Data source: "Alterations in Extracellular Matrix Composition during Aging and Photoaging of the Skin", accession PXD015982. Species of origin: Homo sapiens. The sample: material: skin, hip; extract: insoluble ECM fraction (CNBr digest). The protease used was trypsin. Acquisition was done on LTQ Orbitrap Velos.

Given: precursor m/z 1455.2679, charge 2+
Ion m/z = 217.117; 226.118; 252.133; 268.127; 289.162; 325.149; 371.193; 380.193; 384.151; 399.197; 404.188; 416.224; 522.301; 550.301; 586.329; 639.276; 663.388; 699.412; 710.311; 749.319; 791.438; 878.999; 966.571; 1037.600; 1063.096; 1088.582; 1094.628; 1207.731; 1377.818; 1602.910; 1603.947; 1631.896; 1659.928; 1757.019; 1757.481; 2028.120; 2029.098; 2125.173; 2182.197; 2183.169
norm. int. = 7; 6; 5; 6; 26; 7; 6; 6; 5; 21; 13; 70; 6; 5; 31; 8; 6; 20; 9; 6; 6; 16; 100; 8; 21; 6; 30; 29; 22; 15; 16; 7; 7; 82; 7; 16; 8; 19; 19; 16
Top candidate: GPSGEAGTAGPP[Oxidation]GTPGPQGLLGAPGILGLPGSR
Reliability: long shot, 35%
Peak assignments: int(PQ) = 226.118 | int(PGP) = 252.133 | int(GPP[Oxidation]) = 268.127 | int(GPP[Oxidation]G) = 325.149 | int(PGPQ) = 380.193 | y_4-NH3 = 399.197 | y_4 = 416.224 | int(PGPQGL) = 550.301 | y_6 = 586.329 | b_8-H2O = 639.276 | y_7 = 699.412 | b_9-H2O = 710.311 | y_19^2 = 878.999 | y_10 = 966.571 | y_11 = 1037.600 | y_23^2 = 1063.096 | y_12 = 1094.628 | y_15 = 1377.818 | y_17 = 1602.910 | y_18 = 1659.928 | y_19 = 1757.019 | y_22 = 2028.120 | y_23 = 2125.173 | y_24 = 2182.197